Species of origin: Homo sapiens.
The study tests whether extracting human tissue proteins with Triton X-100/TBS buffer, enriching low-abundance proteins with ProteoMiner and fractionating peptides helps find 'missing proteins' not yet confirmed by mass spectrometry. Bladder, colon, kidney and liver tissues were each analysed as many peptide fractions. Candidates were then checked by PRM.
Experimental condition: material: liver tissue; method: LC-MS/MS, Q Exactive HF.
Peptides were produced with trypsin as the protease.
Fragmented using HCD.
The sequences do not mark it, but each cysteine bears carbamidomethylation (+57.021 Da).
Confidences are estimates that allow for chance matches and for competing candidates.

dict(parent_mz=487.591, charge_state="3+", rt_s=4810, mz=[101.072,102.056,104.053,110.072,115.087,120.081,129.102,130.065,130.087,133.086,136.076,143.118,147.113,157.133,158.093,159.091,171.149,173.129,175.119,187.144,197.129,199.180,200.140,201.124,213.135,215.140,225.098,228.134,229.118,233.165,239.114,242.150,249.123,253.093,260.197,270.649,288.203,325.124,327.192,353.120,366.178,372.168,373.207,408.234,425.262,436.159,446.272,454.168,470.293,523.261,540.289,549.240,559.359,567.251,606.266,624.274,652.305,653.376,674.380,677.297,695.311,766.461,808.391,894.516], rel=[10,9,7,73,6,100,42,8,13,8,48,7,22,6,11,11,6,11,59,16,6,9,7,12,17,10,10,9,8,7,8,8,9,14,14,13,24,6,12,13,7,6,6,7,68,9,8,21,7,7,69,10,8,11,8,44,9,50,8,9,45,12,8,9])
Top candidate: (+43.01)-GDHTLGALLDHLR (near certain)
Modified residues: carbamylation on the N-terminus | Explained intensity: 63% | Backbone bonds with an ion: 10 of 12 | Taxon: Homo sapiens | Neutral mass: 1459.751 Da | Order not fixed by the main ion series: G1-H3
Assignments:
- immonium H, 110.072
- y1-NH3, 158.093
- y1, 175.119
- internal TL-CO, 187.144
- internal TL-H2O, 197.129
- internal LD-CO, 201.124
- y3^2, 213.135
- internal TL, 215.140
- internal DH-CO, 225.098
- internal LD, 229.118
- internal HT, 239.114
- internal LGA, 242.150
- internal DH, 253.093
- y4^2, 270.649
- y2, 288.203
- a3, 325.124
- y5^2, 327.192
- b3, 353.120
- internal LDH, 366.178
- y3-NH3, 408.234
- y3, 425.262
- b4-H2O, 436.159
- b4, 454.168
- y4-NH3, 523.261
- y4, 540.289
- b5-H2O, 549.240
- b5, 567.251
- b6-H2O, 606.266
- b6, 624.274
- y5, 653.376
- b7-H2O, 677.297
- b7, 695.311
- y6, 766.461
- b8, 808.391
- y8, 894.516